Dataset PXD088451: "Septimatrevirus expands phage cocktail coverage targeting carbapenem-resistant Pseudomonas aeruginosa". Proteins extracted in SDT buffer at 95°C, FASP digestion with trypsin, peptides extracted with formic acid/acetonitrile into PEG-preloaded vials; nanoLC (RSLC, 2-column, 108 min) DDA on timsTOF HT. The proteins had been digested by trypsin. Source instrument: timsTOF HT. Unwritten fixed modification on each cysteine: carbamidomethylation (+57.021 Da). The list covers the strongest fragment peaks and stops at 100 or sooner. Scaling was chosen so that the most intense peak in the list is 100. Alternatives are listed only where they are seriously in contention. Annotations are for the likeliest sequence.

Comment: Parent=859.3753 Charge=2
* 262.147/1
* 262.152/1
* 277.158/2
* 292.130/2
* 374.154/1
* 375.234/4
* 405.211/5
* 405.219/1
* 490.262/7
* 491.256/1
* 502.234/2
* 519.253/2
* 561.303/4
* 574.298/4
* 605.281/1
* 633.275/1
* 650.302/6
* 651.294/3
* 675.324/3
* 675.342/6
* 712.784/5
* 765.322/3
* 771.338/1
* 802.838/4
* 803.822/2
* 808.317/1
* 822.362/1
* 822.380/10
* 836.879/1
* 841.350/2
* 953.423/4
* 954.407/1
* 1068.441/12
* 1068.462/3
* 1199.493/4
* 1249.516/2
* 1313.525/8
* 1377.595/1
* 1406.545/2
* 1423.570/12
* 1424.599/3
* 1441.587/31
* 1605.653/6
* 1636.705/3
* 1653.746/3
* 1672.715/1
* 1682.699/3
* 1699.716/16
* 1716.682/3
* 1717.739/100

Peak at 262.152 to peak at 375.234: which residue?
Difference 113.082, in line with leucine or isoleucine (L/I) (residue mass 113.084).

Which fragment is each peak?
y2 = 262.15 | y3 = 375.23 | y4 = 490.26 | y5 = 561.30 | y6 = 675.34 | y7 = 822.38 | y8 = 953.42 | y9 = 1068.44 | y10 = 1199.49 | y11 = 1313.53 | y12 = 1441.59 | y13(2+) = 802.84 | b2 = 277.16 | b3 = 405.21 | b4 = 519.25 | b5 = 650.30 | b6 = 765.32 | y12-CH4SO = 1377.60 | y12-H2O = 1423.57 | y12-NH3(2+) = 712.78 | b4-NH3 = 502.23 | b5-NH3 = 633.28 | parent = 1717.74 | int(YQ) = 292.13

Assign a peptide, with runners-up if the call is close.
LYQNMDMM(+15.99)NADISR, 95%

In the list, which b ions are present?
b2, b3, b4, b5 and b6.

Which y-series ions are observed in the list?
y2, y3, y4, y5, y6, y7, y8, y9, y10, y11, y12 and y13.

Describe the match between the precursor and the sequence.
Calculated m/z: 859.3708; error: +5.3 ppm.

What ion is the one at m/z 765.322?
The identity of the m/z 765.322 peak is b6: the first 6 residues (LYQNMD), charge 1+.